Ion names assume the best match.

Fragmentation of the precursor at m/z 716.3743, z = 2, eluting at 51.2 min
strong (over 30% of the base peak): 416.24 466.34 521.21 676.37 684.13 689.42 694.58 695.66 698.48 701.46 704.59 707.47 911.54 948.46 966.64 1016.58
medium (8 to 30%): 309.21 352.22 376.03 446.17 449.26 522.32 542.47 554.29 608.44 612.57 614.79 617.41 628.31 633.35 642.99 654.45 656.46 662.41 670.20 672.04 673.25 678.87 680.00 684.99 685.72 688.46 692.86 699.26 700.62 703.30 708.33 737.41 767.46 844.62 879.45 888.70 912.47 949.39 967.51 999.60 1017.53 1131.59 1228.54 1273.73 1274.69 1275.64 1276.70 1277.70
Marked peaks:
  466.34 y4
  654.45 y6
  888.70 y8
  1016.58 y9
  1131.59 y10
  416.24 b2
  879.45 b6
  966.64 b7
  352.22 y3-NH3
  449.26 y4-NH3
  999.60 y9-NH3
  948.46 b7-H2O
  707.47 p-H2O++
  949.39 b7-H2O isotope
  967.51 b7 isotope
  1017.53 y9 isotope
Suggested sequence: [TMT6plex]-ADQSFTSPPPR (prob. 99%)
Molecular formula: C60[13C]4H99N16[15N]O20; Calculated monoisotopic mass: 1430.7357 Da; Precursor error: -1.1 ppm; Matched intensity: 31%; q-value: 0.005

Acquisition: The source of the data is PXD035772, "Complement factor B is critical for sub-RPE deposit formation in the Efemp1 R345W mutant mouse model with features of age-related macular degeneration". The sample was obtained from Mus musculus. The proteins underwent trypsin digestion. Data were collected with CID fragmentation on Orbitrap Fusion Lumos. MS2 resolution: low (0.5 m/z tolerance).